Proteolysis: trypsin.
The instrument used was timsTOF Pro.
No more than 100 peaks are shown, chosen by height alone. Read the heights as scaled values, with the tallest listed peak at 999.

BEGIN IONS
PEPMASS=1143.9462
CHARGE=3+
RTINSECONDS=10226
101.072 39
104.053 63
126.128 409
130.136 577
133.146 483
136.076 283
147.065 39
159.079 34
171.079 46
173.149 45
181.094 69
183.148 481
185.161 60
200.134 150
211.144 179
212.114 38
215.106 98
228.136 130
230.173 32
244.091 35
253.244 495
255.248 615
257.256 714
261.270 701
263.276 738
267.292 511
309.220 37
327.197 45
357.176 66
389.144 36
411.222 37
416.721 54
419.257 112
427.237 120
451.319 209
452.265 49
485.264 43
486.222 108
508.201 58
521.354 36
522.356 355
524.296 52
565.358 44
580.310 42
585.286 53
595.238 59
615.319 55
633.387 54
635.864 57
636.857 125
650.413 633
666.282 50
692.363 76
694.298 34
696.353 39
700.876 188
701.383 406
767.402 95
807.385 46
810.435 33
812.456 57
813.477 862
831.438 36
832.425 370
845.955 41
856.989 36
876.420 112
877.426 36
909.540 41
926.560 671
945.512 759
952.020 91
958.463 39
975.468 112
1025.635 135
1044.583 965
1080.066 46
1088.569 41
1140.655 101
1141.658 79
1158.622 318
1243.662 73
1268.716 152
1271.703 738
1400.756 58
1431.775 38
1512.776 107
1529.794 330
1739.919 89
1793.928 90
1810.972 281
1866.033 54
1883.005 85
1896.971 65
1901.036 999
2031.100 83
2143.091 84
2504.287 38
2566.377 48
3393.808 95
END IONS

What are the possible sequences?
[+304.2071]-NPNAMLVNLEEPLASTYQDVLYQAK[+304.2071]
Confidence: very high, 99%
Not ruled out: nothing close

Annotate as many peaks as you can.
1901.036 is y14+ | 1044.583 is b7+ | 813.477 is y4+ | 945.512 is b6+ | 1271.703 is b9+ | 926.560 is y5+ | 650.413 is y3+ | 130.136 is reporter ion | 133.146 is reporter ion | 183.148 is int(PL-CO) | 126.128 is reporter ion | 701.383 is b4+ | 832.425 is b5+ | 522.356 is y2+ | 1529.794 is b11+ | 1158.622 is b8+ | 136.076 is immonium Y | 1810.972 is b14+ | 451.319 is y1+ | 211.144 is int(PL) | 1268.716 is y8+ | 1025.635 is y6+ | 228.136 is int(NL) | 419.257 is b1+ | 486.222 is int(NLEE) | 1512.776 is b11-NH3+ | 1140.655 is y7+ | 1793.928 is b14-NH3+ | 1739.919 is b13+ | 1883.005 is y14-H2O+ | 1141.658 is y7+ 13C | 357.176 is int(NLE) | 104.053 is immonium M | 508.201 is int(TYQD) | 1400.756 is b10+ | 633.387 is y3-NH3+ | 1080.066 is y16++ | 845.955 is y12++ | 909.540 is y5-NH3+ | 101.072 is immonium Q | 1431.775 is y9+ | 2504.287 is b20+ | 411.222 is int(EPLA) | 244.091 is int(QD) | 810.435 is y11++